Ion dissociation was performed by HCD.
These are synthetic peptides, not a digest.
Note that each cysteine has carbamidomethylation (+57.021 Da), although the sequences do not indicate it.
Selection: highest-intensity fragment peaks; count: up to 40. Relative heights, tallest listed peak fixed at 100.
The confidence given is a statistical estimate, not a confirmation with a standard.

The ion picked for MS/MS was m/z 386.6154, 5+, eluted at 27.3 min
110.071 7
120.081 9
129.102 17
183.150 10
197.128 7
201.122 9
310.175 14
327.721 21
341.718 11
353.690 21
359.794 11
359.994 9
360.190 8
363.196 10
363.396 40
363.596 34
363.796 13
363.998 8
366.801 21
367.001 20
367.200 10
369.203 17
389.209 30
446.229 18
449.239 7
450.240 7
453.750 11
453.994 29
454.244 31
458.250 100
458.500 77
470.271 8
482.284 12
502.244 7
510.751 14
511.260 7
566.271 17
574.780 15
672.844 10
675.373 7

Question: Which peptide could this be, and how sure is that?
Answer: VPLKFPVQENASHLHGR, very strong

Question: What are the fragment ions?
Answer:
imm H 110.07
imm F 120.08
b2+ 197.13
y5++ 310.18
b6++ 341.72
y6++ 353.69
y16^5 366.80
y16^5 M+1 367.00
y16^5 M+2 367.20
y7++ 389.21
y8++ 446.23
y4+ 482.28
y9++ 510.75
y10-NH3++ 566.27
y10++ 574.78
y12++ 672.84